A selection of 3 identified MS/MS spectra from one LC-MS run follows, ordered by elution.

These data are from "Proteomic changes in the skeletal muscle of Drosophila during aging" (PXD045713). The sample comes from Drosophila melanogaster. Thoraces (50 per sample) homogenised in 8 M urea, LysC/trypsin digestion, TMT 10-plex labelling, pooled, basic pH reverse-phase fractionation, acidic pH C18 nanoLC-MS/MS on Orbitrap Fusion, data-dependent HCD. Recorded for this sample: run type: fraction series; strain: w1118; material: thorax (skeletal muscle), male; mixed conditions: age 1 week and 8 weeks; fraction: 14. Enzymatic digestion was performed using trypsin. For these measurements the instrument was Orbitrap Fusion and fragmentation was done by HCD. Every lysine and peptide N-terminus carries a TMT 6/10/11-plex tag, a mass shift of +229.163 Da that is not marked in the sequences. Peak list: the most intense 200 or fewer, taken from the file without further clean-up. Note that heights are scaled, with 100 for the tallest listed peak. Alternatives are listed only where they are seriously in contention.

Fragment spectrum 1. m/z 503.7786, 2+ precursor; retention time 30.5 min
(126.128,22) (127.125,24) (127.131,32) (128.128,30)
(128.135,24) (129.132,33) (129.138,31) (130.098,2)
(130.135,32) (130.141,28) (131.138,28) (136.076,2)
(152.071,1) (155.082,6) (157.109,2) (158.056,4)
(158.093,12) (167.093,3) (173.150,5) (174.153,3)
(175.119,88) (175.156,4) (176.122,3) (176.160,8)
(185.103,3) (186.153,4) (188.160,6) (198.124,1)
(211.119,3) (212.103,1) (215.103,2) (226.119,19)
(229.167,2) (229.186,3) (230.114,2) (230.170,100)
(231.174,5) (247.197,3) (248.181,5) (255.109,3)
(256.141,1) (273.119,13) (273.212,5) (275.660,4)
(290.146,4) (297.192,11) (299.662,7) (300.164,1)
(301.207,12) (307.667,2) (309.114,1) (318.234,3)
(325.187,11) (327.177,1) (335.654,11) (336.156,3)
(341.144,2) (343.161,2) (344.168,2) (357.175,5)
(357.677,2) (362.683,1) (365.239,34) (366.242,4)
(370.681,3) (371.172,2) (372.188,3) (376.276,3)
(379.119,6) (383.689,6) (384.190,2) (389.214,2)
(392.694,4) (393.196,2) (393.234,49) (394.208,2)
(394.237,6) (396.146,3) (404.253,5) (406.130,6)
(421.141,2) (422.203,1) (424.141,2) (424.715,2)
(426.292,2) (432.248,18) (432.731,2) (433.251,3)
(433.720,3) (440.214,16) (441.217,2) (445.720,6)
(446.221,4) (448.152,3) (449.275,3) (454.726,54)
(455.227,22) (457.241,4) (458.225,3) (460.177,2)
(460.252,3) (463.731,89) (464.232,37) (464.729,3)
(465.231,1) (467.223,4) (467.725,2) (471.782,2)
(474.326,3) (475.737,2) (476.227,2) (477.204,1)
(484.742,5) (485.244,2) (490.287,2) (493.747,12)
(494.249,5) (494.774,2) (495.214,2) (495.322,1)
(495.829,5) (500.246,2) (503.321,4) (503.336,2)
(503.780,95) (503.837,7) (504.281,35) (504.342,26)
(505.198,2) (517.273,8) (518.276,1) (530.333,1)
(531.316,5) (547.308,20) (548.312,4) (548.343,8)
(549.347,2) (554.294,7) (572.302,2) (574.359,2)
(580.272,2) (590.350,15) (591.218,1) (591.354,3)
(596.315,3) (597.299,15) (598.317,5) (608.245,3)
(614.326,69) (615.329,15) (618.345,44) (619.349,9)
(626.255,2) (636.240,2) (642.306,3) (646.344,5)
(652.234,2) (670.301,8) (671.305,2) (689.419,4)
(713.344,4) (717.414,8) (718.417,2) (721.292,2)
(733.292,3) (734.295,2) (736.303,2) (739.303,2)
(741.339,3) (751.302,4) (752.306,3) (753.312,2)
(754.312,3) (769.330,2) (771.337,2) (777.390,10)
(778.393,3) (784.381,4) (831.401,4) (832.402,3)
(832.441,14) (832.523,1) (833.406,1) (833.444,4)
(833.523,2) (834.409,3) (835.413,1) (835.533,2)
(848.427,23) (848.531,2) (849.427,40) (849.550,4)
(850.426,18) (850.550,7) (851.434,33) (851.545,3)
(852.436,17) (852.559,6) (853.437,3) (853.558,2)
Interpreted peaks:
175.12,y1
290.15,y2
389.21,y3
460.25,y4
517.27,y5
614.33,y6
307.67,y6(2+)
393.23,b1
490.29,b2
547.31,b3
618.35,b4
717.41,b5
832.44,b6
157.11,y1-H2O
158.09,y1-NH3
273.12,y2-NH3
372.19,y3-NH3
500.25,y5-NH3
596.32,y6-H2O
597.30,y6-NH3
365.24,a1
590.35,a4
689.42,a5
494.77,precursor-H2O(2+)
503.78,precursor(2+)
226.12,int. PGA
325.19,int. PGAV
343.16,int. GAVD
440.21,int. PGAVD
136.08,Y immonium
230.17,intact tag
126.13,reporter
127.13,reporter
127.13,reporter
128.13,reporter
128.14,reporter
129.13,reporter
129.14,reporter
130.14,reporter
130.14,reporter
131.14,reporter
176.12,y1+i
231.17,intact tag+i
366.24,a1+i
394.24,b1+i
441.22,int. PGAVD+i
504.28,precursor(2+)+i
518.28,y5+i
548.31,b3+i
591.35,a4+i
615.33,y6+i
619.35,b4+i
718.42,b5+i
833.44,b6+i
Putative peptide: YPGAVDR (99%)
Bonds covered: 6 of 6
Protein's organism: Drosophila melanogaster

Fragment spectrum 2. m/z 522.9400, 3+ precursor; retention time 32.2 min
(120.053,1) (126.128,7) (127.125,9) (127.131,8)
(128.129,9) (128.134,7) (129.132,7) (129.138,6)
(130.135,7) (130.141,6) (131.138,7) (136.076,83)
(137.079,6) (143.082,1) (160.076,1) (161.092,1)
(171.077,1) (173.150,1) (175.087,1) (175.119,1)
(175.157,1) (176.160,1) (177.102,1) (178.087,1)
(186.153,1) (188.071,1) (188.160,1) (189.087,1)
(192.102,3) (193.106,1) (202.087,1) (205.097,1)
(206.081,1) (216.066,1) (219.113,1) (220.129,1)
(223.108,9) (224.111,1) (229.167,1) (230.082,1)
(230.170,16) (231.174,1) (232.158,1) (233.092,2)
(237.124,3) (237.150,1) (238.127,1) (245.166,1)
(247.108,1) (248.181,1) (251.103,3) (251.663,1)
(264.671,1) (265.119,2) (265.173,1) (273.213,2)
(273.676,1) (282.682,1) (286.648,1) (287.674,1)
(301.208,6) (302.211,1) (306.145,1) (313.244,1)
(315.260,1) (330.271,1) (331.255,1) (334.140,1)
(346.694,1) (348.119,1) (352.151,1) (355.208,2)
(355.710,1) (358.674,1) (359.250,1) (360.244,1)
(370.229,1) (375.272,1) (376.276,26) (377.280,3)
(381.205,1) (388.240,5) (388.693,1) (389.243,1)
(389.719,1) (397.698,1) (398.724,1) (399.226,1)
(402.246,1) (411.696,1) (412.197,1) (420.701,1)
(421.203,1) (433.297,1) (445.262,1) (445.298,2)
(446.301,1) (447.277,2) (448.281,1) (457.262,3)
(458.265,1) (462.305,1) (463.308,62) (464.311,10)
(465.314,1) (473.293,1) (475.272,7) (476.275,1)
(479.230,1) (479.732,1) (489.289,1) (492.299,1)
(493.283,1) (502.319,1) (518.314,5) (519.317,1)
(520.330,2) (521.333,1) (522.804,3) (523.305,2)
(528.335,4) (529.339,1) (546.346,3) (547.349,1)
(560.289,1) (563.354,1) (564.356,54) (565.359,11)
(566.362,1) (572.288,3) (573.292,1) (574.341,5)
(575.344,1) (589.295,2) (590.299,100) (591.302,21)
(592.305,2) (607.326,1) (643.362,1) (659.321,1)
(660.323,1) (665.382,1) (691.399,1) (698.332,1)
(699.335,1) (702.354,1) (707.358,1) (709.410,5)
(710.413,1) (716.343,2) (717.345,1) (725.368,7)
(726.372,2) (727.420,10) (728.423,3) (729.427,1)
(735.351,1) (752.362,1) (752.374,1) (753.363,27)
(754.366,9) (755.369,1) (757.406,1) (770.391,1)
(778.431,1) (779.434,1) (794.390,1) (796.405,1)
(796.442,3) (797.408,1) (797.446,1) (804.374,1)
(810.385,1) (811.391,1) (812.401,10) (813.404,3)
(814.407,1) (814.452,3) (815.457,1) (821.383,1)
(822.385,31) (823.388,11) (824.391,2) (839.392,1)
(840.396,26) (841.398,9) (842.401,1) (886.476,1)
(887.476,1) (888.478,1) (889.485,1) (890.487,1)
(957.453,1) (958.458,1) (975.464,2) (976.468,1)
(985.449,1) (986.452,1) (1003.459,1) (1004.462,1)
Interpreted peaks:
376.28,y1
463.31,y2
232.16,y2(2+)
564.36,y3
282.68,y3(2+)
727.42,y4
814.45,y5
301.21,b1
388.24,b2
475.27,b3
590.30,b4
753.36,b5
840.40,b6
1003.46,b7
359.25,y1-NH3
445.30,y2-H2O
546.35,y3-H2O
273.68,y3-H2O(2+)
709.41,y4-H2O
355.21,y4-H2O(2+)
796.44,y5-H2O
398.72,y5-H2O(2+)
370.23,b2-H2O
457.26,b3-H2O
572.29,b4-H2O
735.35,b5-H2O
822.39,b6-H2O
985.45,b7-H2O
273.21,a1
360.24,a2
447.28,a3
725.37,a5
812.40,a6
975.46,a7
161.09,int. TS-CO
171.08,int. TS-H2O
189.09,int. TS
223.11,int. YS-CO
233.09,int. YS-H2O
237.12,int. YT-CO
247.11,int. YT-H2O
251.10,int. YS
265.12,int. YT
334.14,int. SYT-H2O
352.15,int. SYT
136.08,Y immonium
230.17,intact tag
126.13,reporter
127.13,reporter
127.13,reporter
128.13,reporter
128.13,reporter
129.13,reporter
129.14,reporter
130.14,reporter
130.14,reporter
131.14,reporter
137.08,Y immonium+i
224.11,int. YS-CO+i
231.17,intact tag+i
238.13,int. YT-CO+i
302.21,b1+i
355.71,y4-H2O(2+)+i
377.28,y1+i
389.24,b2+i
399.23,y5-H2O(2+)+i
446.30,y2-H2O+i
448.28,a3+i
458.27,b3-H2O+i
464.31,y2+i
465.31,y2+2i
476.28,b3+i
547.35,y3-H2O+i
565.36,y3+i
566.36,y3+2i
573.29,b4-H2O+i
591.30,b4+i
592.31,b4+2i
710.41,y4-H2O+i
726.37,a5+i
728.42,y4+i
729.43,y4+2i
754.37,b5+i
755.37,b5+2i
797.45,y5-H2O+i
813.40,a6+i
814.41,a6+2i
815.46,y5+i
823.39,b6-H2O+i
824.39,b6-H2O+2i
841.40,b6+i
842.40,b6+2i
976.47,a7+i
986.45,b7-H2O+i
1004.46,b7+i
Putative peptide: ASSDYSYTSK (99%)
Bonds covered: 9 of 9
Protein's organism: Drosophila melanogaster

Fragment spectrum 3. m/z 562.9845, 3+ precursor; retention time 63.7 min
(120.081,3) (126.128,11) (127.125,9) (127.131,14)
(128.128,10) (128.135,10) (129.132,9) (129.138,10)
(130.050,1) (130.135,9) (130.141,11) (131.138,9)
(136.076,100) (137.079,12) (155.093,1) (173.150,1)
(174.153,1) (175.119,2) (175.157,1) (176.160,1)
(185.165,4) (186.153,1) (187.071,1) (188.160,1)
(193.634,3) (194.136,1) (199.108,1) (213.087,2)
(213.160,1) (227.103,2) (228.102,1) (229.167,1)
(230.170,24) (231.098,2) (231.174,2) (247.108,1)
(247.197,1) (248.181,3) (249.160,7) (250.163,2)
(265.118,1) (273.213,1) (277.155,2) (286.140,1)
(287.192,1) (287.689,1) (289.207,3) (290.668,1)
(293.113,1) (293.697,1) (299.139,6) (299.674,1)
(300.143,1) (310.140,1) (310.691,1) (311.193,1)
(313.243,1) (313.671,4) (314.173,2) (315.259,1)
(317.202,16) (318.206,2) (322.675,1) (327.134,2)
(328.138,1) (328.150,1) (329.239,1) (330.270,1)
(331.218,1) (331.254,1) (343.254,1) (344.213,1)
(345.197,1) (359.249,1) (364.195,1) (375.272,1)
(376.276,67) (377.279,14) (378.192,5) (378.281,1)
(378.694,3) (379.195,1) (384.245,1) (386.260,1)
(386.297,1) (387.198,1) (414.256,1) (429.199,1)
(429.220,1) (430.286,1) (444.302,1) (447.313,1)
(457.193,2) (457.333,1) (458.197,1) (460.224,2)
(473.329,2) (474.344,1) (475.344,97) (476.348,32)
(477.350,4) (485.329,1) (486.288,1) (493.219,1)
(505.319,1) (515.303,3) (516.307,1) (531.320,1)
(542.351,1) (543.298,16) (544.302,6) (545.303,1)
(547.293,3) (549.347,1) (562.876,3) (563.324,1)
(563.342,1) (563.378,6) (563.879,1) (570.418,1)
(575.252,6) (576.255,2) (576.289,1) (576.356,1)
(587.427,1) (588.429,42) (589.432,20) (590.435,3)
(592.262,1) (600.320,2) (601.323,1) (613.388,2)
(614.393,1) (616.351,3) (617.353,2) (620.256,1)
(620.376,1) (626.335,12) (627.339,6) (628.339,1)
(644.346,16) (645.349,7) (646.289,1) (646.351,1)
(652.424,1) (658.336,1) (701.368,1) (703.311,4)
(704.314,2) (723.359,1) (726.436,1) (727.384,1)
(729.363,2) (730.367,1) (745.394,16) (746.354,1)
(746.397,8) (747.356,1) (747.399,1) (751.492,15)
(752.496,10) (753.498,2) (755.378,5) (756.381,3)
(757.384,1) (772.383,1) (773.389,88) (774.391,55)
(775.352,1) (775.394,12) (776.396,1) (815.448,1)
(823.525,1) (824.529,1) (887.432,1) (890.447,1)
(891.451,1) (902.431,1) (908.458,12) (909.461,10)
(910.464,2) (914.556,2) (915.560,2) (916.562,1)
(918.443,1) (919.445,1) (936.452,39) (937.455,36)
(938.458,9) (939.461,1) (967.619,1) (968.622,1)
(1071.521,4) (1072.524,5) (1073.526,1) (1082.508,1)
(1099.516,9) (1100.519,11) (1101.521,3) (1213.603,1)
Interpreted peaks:
376.28,y1
475.34,y2
588.43,y3
751.49,y4
914.56,y5
317.20,b1
414.26,b2
543.30,b3
644.35,b4
773.39,b5
936.45,b6
1099.52,b7
359.25,y1-NH3
457.33,y2-H2O
570.42,y3-H2O
626.34,b4-H2O
755.38,b5-H2O
918.44,b6-H2O
289.21,a1
386.26,a2
515.30,a3
616.35,a4
745.39,a5
908.46,a6
1071.52,a7
185.17,int. IV-CO
199.11,int. PE-CO
213.09,int. ET-H2O
213.16,int. IV
227.10,int. PE
231.10,int. ET
249.16,int. YI-CO
265.12,int. EY-CO
277.16,int. YI
293.11,int. EY
299.14,int. YY-CO
310.14,int. PET-H2O
327.13,int. YY
328.15,int. PET
457.19,int. PETE
620.26,int. PETEY
136.08,Y immonium
230.17,intact tag
126.13,reporter
127.13,reporter
127.13,reporter
128.13,reporter
128.14,reporter
129.13,reporter
129.14,reporter
130.14,reporter
130.14,reporter
131.14,reporter
137.08,Y immonium+i
231.17,intact tag+i
250.16,int. YI-CO+i
300.14,int. YY-CO+i
318.21,b1+i
328.14,int. YY+i
377.28,y1+i
378.28,y1+2i
458.20,int. PETE+i
476.35,y2+i
477.35,y2+2i
516.31,a3+i
544.30,b3+i
545.30,b3+2i
589.43,y3+i
590.44,y3+2i
617.35,a4+i
627.34,b4-H2O+i
628.34,b4-H2O+2i
645.35,b4+i
646.35,b4+2i
746.40,a5+i
747.40,a5+2i
752.50,y4+i
753.50,y4+2i
756.38,b5-H2O+i
757.38,b5-H2O+2i
774.39,b5+i
775.39,b5+2i
776.40,b5+3i
909.46,a6+i
910.46,a6+2i
915.56,y5+i
916.56,y5+2i
919.45,b6-H2O+i
937.46,b6+i
938.46,b6+2i
939.46,b6+3i
1100.52,b7+i
1101.52,b7+2i
Putative peptide: SPETEYYIVK (99%)
Bonds covered: 9 of 9